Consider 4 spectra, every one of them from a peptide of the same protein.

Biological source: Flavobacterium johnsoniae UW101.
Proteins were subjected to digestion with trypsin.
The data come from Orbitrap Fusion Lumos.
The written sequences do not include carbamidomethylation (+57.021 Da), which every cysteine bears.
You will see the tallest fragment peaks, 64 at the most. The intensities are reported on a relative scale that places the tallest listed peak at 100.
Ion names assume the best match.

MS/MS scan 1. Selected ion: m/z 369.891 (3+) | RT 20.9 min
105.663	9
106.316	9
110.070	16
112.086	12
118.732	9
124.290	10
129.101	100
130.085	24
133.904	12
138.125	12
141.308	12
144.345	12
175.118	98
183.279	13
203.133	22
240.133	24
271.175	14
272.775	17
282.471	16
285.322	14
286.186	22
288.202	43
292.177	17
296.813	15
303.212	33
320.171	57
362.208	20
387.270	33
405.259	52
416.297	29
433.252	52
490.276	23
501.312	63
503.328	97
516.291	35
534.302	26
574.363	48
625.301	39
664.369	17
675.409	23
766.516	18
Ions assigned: 175.118 [y1], 303.212 [y2], 416.297 [y3], 503.328 [y4], 574.363 [y5], 675.409 [y6], 320.171 [b2], 433.252 [b3], 534.302 [b4], 286.186 [y2-NH3], 516.291 [b4-H2O], 292.177 [a2], 405.259 [a3], 112.086 [imm. R-NH3]
Call: RYITASLKR
Estimated confidence: 99%

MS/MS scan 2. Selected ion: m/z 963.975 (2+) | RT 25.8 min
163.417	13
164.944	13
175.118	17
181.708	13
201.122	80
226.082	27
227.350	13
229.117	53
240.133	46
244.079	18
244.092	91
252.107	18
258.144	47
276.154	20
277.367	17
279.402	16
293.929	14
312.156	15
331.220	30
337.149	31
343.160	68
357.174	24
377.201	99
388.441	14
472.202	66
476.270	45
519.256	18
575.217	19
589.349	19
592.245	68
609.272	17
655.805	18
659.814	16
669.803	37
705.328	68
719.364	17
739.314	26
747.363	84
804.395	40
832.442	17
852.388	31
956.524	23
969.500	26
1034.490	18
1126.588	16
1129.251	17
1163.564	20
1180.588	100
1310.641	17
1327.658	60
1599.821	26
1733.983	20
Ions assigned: 276.154 [y2], 377.201 [y3], 476.270 [y4], 589.349 [y5], 832.442 [y7], 969.500 [y8], 1180.588 [y10], 1327.658 [y11], 229.117 [b2], 343.160 [b3], 472.202 [b4], 747.363 [b6], 669.803 [b11(2+)], 258.144 [y2-H2O], 1163.564 [y10-NH3], 1310.641 [y11-NH3], 201.122 [a2], 719.364 [a6], 226.082 [internal-NE-H2O], 244.092 [internal-NE], 252.107 [internal-NH], 357.174 [internal-LNE], 519.256 [internal-NEKF], 592.245 [internal-PNHNE], 705.328 [internal-PNHNEI]
Call: DLNEKFPNHNEIVTEK
Estimated confidence: 99%

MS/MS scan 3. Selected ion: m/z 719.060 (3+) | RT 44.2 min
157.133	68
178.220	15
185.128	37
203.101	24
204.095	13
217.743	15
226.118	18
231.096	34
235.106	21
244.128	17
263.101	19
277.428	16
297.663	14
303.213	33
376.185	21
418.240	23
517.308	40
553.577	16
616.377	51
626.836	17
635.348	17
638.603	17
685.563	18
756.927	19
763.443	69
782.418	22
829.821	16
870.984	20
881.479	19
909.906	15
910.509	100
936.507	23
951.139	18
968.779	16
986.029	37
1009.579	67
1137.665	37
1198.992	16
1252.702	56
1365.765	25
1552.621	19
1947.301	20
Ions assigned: 303.213 [y2], 418.240 [y3], 517.308 [y4], 616.377 [y5], 763.443 [y6], 910.509 [y7], 1009.579 [y8], 1137.665 [y9], 1252.702 [y10], 756.927 [y12(2+)], 870.984 [y14(2+)], 986.029 [y16(2+)], 185.128 [b2], 157.133 [a2], 203.101 [internal-TE-CO], 231.096 [internal-TE], 235.106 [internal-DF-CO], 244.128 [internal-DK], 263.101 [internal-DF], 376.185 [internal-LDF]
Call: LATELDFIDKVFFVVDRK
Estimated confidence: 99%

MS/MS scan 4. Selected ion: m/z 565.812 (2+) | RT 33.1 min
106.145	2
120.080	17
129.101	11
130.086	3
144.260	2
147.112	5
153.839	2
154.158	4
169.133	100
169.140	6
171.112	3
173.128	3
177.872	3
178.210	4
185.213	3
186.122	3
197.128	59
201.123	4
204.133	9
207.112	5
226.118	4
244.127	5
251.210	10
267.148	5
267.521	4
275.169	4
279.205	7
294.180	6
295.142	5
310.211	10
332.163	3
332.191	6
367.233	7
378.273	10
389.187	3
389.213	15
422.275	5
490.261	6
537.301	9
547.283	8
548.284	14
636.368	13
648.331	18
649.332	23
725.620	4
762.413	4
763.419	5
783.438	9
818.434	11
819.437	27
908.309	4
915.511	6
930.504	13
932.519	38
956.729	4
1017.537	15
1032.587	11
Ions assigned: 147.112 [y1], 294.180 [y2], 422.275 [y3], 537.301 [y4], 636.368 [y5], 783.438 [y6], 930.504 [y7], 1017.537 [y8], 201.123 [b2], 129.101 [y1-H2O], 130.086 [y1-NH3], 819.437 [b7-H2O], 173.128 [a2], 490.261 [internal-FVDK], 120.080 [imm. F]
Call: ISFFVDKFK
Estimated confidence: 99%

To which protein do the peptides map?
Type I restriction enzyme endonuclease subunit (Fjoh_4396, A5FBL4).

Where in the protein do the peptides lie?
LATELDFIDKVFFVVDRK (328-345), DLNEKFPNHNEIVTEK (758-773), RYITASLKR (981-989), ISFFVDKFK (1024-1032).

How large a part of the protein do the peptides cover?
Coverage 5% (52/1038 residues).